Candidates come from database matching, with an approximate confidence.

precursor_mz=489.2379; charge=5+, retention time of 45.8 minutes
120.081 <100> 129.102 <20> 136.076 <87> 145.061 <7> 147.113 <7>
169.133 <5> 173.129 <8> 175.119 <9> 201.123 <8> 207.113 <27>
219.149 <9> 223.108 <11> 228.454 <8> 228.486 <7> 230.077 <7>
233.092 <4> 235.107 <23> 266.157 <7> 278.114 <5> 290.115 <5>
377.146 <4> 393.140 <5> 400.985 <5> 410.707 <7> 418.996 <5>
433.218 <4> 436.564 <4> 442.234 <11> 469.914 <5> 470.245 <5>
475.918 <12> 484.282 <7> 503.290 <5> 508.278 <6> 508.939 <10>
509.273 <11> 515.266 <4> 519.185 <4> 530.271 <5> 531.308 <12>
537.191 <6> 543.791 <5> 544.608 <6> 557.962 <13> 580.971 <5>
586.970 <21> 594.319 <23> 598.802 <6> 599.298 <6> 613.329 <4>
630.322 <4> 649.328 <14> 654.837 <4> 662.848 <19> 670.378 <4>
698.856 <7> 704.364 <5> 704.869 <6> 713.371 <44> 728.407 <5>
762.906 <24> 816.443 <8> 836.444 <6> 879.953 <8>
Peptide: GSYNDFSFVTHTNREGVPMRK
Certainty: 0.99
Modified residues: none; Formula: C106H160N32O33S; Monoisotopic mass: 2441.1546 Da; Precursor mass error: -0.6 ppm; Share of listed intensity explained: 76%; Bond coverage: 12 of 20; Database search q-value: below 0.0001; Species: Homo sapiens; Measured neutral mass: 2441.153 Da; Residues whose order the peaks leave open: G1-S2, Y3-D5, N13-R14, E15-V17, P18-R20
Peaks accounted for: 120.08 (imm. F), 129.10 (y1-H2O), 136.08 (imm. Y), 145.06 (b2), 147.11 (y1), 173.13 (internal VT-CO), 201.12 (internal VT), 207.11 (internal FS-CO), 230.08 (internal ND), 235.11 (internal FS), 266.16 (y4++), 278.11 (internal YN), 290.12 (b3-H2O), 377.15 (internal NDF), 393.14 (internal YND), 442.23 (y11+++), 475.92 (y12+++), 508.94 (y13+++), 509.27 (y13+++ isotope), 519.19 (b5-H2O), 531.31 (y4), 537.19 (b5), 543.79 (y9++), 557.96 (y14+++), 586.97 (y15+++), 594.32 (y10++), 662.85 (y11++), 704.36 (y12-H2O++), 704.87 (y12-H2O++ isotope), 713.37 (y12++), 762.91 (y13++), 816.44 (y7), 836.44 (y14++), 879.95 (y15++)

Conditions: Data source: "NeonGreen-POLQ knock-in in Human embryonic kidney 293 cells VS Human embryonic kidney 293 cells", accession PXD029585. Source species: Homo sapiens. Experimental condition: strain: HEK-293T; material: nuclear extract; extract: mNeonGreen-Trap immunoprecipitation. Digestion protease: trypsin. The fragmentation method was HCD, and the measurements were made on Orbitrap Exploris 480.